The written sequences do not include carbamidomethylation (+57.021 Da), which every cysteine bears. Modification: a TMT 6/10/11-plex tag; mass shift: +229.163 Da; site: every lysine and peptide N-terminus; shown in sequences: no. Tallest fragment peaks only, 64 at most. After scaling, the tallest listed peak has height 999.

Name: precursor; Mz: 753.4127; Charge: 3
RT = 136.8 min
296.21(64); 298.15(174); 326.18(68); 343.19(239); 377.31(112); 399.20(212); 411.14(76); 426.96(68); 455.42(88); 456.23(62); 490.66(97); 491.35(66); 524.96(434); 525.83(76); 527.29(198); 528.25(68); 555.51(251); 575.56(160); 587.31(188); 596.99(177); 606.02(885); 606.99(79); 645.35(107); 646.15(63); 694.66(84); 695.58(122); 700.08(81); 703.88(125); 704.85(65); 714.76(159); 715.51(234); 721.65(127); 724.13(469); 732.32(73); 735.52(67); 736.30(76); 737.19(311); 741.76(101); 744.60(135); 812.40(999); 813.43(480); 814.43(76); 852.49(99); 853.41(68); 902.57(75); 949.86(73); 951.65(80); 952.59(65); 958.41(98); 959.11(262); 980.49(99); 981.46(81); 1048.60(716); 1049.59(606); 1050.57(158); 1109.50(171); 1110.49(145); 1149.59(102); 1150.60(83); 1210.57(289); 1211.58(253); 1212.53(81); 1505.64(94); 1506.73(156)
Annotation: 343.19 [y(3)]; 527.29 [y(5)]; 377.31 [y(7)^2]; 852.49 [y(8)]; 426.96 [y(8)^2]; 951.65 [y(9)]; 1048.60 [y(10)]; 524.96 [y(10)^2]; 1149.59 [y(11)]; 575.56 [y(11)^2]; 724.13 [y(14)^2]; 587.31 [b(3)]; 812.40 [b(5)]; 455.42 [b(6)^2]; 980.49 [b(7)]; 1109.50 [b(8)]; 555.51 [b(8)^2]; 1210.57 [b(9)]; 606.02 [b(9)^2]; 703.88 [b(11)^2]; 1505.64 [b(12)]; 958.41 [b(16)^2]; 326.18 [y(3)-NH3]; 735.52 [y(7)-H2O]; 736.30 [y(7)-NH3]; 596.99 [b(9)-H2O^2]; 645.35 [b(10)-H2O^2]; 744.60 [b(12)-H2O^2]; 528.25 [y(5)+i]; 813.43 [b(5)+i]; 853.41 [y(8)+i]; 1049.59 [y(10)+i]; 1110.49 [b(8)+i]; 1150.60 [y(11)+i]; 1211.58 [b(9)+i]
Top candidate: EVEPQPAETPVVPEAIPAR
Estimated probability: 99%
Theoretical neutral mass: 2257.2157 Da
Explained intensity: 71%
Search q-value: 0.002
Protein match: ADAMTS-like 5 (Adamtsl5, D3Z689)
Protein's organism: Mus musculus

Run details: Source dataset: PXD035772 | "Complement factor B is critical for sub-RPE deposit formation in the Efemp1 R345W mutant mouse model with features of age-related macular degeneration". The material is from Mus musculus. Digestion was done with trypsin. Data were collected with CID fragmentation on Orbitrap Fusion Lumos. Fragment m/z values are accurate only to about 0.5.